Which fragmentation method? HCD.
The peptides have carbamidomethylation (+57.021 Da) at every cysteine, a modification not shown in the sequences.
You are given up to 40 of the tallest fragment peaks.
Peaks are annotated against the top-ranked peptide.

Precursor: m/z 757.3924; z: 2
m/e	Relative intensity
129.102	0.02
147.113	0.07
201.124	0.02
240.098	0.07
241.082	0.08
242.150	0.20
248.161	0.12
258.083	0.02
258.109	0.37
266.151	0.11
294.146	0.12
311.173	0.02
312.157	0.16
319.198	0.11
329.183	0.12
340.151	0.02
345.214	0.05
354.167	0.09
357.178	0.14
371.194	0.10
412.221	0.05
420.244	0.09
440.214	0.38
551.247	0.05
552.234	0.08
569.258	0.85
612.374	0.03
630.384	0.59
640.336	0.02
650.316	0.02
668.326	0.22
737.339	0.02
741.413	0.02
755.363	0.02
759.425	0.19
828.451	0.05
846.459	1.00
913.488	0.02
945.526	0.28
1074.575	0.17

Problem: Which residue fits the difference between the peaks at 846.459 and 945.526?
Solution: Observed 99.067, residue mass 99.068, matched to valine (V).

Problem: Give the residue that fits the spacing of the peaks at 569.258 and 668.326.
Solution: The gap equals 99.068 and corresponds to valine (V), which has a residue mass of 99.068.

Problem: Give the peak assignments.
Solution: 129.10 [y1-H2O], 147.11 [y1], 201.12 [int SL], 240.10 [int QE-H2O], 242.15 [int LQ], 248.16 [y2], 258.11 [int QE], 294.15 [b3-H2O], 311.17 [int SLQ-H2O], 312.16 [b3], 319.20 [y3], 329.18 [int SLQ], 357.18 [int QEV], 371.19 [int LQE], 412.22 [a4], 420.24 [y4], 440.21 [b4], 551.25 [b5-H2O], 552.23 [b5-NH3], 569.26 [b5], 612.37 [y6-H2O], 630.38 [y6], 640.34 [a6], 650.32 [b6-H2O], 668.33 [b6], 741.41 [y7-H2O], 755.36 [b7], 759.43 [y7], 828.45 [y8-H2O], 846.46 [y8], 945.53 [y9], 1074.58 [y10]

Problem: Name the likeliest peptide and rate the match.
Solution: [-17.0265]-QSLQEVSEPLTATK
Confidence in the match: firm
Could also be: nothing close